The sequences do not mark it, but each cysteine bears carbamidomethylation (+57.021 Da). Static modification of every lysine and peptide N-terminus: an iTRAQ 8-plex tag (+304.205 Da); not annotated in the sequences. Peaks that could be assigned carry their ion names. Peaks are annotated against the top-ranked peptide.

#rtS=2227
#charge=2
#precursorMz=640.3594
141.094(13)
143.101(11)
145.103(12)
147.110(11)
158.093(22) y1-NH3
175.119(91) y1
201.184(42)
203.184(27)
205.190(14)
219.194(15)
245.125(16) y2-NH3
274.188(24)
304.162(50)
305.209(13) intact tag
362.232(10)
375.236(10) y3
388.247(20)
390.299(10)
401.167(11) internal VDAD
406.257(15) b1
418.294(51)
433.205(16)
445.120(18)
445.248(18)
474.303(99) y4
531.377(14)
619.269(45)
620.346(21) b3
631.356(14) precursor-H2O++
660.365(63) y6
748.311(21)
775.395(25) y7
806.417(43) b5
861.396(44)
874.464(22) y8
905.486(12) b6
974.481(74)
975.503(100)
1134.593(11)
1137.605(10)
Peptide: TVDADVLSR - 99%
Modifications: only the fixed ones | Monoisotopic mass: 1278.7086 Da | Mass error: -3.4 ppm | Share of listed intensity explained: 41% | Bonds covered: 6 of 8 | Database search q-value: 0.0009 | Protein match: BOS complex subunit NCLN (Ncln, Q5XIA1) | Neutral mass: 1278.704 Da | Stretches of unproven order: A4-D5, L7-S8
Looks chimeric with: LLEGEEER, 2+, precursor 639.84. Ions: y2 304.162, y3 433.205, b2 531.377, y5 619.269, y6 748.311, y7 861.396

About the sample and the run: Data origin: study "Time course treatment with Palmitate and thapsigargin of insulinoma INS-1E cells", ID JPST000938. The biological material was derived from Rattus rattus. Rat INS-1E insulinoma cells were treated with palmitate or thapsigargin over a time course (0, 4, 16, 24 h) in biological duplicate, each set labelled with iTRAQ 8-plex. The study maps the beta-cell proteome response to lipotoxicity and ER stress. Sample conditions: material: INS-1E insulinoma cells; strain: INS-1E. Cleavage enzyme: trypsin. Fragmentation was carried out by HCD, with LTQ Orbitrap Velos as the instrument.